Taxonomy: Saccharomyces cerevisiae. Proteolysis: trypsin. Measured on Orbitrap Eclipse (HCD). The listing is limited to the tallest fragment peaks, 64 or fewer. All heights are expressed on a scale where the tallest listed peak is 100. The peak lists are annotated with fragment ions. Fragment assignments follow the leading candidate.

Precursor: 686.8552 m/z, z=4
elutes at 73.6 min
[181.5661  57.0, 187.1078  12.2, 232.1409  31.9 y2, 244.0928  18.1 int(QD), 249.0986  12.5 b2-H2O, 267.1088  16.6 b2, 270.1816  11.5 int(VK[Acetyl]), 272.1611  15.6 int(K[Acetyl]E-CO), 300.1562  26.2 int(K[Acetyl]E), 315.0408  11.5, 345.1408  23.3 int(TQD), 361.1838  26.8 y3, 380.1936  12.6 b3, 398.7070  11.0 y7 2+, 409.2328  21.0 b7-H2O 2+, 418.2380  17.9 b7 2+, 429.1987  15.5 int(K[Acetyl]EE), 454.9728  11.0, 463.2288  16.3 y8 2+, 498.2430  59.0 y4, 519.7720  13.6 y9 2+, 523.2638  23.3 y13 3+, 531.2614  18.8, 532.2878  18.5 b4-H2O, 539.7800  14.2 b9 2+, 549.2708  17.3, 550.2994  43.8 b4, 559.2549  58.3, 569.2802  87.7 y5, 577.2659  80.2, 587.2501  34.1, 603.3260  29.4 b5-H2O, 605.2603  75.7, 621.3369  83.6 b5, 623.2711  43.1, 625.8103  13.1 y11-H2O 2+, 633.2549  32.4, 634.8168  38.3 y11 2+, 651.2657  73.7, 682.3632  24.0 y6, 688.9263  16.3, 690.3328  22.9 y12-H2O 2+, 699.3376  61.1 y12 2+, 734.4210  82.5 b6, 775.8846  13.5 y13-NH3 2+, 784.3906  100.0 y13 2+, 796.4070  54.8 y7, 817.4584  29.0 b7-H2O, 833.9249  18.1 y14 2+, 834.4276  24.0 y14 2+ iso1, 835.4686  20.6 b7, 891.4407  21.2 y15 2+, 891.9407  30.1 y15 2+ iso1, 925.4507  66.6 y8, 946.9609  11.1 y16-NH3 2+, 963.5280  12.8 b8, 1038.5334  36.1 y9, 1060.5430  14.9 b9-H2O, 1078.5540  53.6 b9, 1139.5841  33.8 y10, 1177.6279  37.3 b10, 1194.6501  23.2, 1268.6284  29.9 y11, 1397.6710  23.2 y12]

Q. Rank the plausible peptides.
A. EHLK[Acetyl]ALTQDVK[Acetyl]EETLENIAHEGR (90%)

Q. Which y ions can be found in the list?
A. y2, y3, y4, y5, y6, y7, y8, y9, y10, y11, y12, y13, y14 and y15.

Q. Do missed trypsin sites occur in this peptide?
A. It has none.

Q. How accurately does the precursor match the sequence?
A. Theory gives m/z 686.8517; the error is then +5.1 ppm.